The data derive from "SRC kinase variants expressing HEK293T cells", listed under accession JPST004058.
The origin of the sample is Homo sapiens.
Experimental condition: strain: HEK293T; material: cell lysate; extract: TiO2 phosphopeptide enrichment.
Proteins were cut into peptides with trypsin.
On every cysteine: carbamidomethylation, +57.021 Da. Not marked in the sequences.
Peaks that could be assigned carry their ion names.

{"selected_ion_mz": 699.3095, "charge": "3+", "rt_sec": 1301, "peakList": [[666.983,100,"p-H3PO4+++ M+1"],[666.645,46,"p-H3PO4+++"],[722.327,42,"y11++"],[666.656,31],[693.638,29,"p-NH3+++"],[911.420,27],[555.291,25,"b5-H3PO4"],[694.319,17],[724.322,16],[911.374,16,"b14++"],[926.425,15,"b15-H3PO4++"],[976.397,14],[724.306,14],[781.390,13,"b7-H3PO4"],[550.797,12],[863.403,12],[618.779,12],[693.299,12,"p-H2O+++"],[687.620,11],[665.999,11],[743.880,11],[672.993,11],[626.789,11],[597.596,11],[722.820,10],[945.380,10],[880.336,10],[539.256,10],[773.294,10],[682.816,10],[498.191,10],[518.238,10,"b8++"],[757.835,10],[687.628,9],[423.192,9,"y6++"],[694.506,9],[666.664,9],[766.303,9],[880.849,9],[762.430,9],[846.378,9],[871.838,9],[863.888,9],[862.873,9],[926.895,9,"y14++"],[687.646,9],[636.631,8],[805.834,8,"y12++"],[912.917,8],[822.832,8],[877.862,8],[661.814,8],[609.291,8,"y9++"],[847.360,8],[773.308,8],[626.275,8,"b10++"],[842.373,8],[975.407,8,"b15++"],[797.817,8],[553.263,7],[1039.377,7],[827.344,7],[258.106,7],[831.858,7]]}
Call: SRIES[Phospho]PERTDVY[Phospho]VEQK (prob. 95%)
Precursor mass error: +2.0 ppm
Intensity explained: 41%
Bonds covered: 8 of 15
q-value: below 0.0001